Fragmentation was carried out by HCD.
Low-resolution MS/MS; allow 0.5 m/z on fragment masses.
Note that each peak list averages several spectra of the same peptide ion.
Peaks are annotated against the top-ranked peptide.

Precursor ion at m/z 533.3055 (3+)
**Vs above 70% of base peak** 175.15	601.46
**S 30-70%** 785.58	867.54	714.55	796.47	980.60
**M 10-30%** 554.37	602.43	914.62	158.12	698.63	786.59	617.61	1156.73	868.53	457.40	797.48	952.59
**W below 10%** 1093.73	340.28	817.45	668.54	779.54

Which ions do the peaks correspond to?
175.15: y1, 601.46: y5, 714.55: y6, 785.58: y7, 914.62: y8, 1156.73: y10, 158.12: y1-NH3, 554.37: b4-NH3, 602.43: y5 isotope, 786.59: y7 isotope

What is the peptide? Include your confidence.
RREELEALLLAER
Confidence in the match: confident, 99%

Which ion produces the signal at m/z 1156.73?
mz=1156.73; ion=y10; description=the last 10 residues (ELEALLLAER), charge 1+